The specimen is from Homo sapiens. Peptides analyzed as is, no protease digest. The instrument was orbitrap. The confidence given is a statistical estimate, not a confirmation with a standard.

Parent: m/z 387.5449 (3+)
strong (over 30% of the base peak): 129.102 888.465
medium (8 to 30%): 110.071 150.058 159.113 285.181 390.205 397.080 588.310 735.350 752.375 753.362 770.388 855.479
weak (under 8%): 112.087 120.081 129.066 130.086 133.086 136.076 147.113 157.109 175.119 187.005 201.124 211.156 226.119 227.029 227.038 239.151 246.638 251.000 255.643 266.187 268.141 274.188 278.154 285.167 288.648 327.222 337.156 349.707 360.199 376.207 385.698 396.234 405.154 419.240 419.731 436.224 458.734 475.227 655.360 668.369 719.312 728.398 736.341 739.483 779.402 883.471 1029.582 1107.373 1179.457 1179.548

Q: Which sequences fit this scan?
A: QRKNQDLKM
Probability: 99%
Also possible: none

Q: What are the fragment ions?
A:
| m/z | ion |
|---|---|
| 150.058 | y1 |
| 278.154 | y2 |
| 285.167 | b2 |
| 655.360 | b5 |
| 770.388 | b6 |
| 385.698 | b6^2+ |
| 883.471 | b7 |
| 268.141 | b2-NH3 |
| 396.234 | b3-NH3 |
| 255.643 | b4-NH3^2+ |
| 752.375 | b6-H2O |
| 753.362 | b6-NH3 |
| 855.479 | a7 |
| 112.087 | Imm-R-NH3 |

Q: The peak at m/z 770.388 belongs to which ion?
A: m/z 770.388 = b6; the first 6 residues (QRKNQD), charge 1+.